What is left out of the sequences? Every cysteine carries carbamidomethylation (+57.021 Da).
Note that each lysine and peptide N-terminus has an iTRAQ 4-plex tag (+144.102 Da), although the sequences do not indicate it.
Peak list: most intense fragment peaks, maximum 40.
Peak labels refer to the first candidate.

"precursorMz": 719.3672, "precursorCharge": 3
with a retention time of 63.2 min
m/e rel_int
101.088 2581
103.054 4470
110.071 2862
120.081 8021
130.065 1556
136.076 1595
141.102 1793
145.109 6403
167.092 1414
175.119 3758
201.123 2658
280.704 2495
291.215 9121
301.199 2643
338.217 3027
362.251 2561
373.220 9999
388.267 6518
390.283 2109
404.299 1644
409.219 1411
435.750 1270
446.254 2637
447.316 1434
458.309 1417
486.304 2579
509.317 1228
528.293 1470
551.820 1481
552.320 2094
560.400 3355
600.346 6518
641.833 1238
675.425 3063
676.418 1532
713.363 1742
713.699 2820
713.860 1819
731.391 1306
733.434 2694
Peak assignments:
mz,ion
120.081,imm F
145.109,tag ion
175.119,y1
280.704,y3++
338.217,y4++
373.220,b2
446.254,y6++
447.316,y2
458.309,a3
486.304,b3
560.400,y3
600.346,b4
675.425,y4
713.363,y11++
713.699,precursor-NH3+++
713.860,y11++ 13C
731.391,b5
Interpretation: IDINMSGFNETDDLKR - near certain
Chemical formula: C86[13C]6H150N24[15N]2O31S
Calculated monoisotopic mass: 2155.0823 Da
Precursor mass error: -1.2 ppm
Explained intensity: 52%
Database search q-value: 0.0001
Protein match: Plastin-3 (PLS3, P13797)
Species: Homo sapiens
Measured neutral mass: 2155.080 Da
Order not shown by the fragments: I1-D2, S6-E10, T11-D12

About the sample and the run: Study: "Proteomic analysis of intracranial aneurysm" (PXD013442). Organism(s): Homo sapiens. Pooled tissue disrupted in liquid nitrogen, lysed in 0.5% SDS/100 mM TEAB, BCA assay; serum pooled and depleted with MARS-14 column; iTRAQ labelling; LC-MS/MS on LTQ Orbitrap. Recorded for this sample: material: brain vessel tissue; groups in itraq mix: control and three intracranial aneurysm subgroups (pooled). The proteins were cleaved with trypsin. Peptides were fragmented with HCD and the spectra were recorded on LTQ Orbitrap.